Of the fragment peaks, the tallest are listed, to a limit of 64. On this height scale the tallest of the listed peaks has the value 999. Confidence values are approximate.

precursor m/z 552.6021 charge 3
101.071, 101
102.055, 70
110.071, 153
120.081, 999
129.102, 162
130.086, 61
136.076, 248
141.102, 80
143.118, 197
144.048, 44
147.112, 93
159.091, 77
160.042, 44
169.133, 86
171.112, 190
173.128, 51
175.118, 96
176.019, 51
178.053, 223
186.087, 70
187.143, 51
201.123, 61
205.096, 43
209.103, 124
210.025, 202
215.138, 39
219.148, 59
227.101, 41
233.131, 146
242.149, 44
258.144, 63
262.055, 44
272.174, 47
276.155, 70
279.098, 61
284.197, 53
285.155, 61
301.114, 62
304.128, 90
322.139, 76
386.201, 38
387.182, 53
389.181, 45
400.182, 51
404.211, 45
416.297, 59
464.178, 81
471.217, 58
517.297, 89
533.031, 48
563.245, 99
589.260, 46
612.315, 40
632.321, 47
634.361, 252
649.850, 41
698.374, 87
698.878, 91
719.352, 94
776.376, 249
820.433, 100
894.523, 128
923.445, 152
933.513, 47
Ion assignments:
mz,ion
147.11,y1
276.16,y2
404.21,y3
517.30,y4
632.32,y5
719.35,y6
776.38,y7
923.45,y8
279.10,b2
464.18,b4
563.25,b5
129.10,y1-18
130.09,y1-17
258.14,y2-18
386.20,y3-18
387.18,y3-17
285.16,internal GQV
301.11,internal DGQ
400.18,internal DGQV
101.07,imm(Q)
102.06,imm(E)
120.08,imm(F)
136.08,imm(Y)
Sequences that fit: {"YDGQVAVFGSDLQEK": "99%"}
Chemical formula: C73H110N18O26 | Calculated monoisotopic mass: 1654.7839 Da | Explained intensity: 46% | Bond coverage: 11 of 14 | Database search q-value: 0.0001 | Measured neutral mass: 1654.784 Da | Order taken from the database: Y1-D2, G3-Q4, A6-V7

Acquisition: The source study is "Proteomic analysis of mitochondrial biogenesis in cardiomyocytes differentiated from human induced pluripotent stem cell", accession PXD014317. The study's record names Homo sapiens and Mus musculus. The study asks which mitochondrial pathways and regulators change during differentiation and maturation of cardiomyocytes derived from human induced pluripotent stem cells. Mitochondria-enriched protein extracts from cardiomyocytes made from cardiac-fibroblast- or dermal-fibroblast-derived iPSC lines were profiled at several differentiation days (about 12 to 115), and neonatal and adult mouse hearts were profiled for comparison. The sample: material: heart; time: neonatal (postnatal day 1); extract: mitochondria-enriched protein extract. enzyme=trypsin. Data were collected on Q Exactive.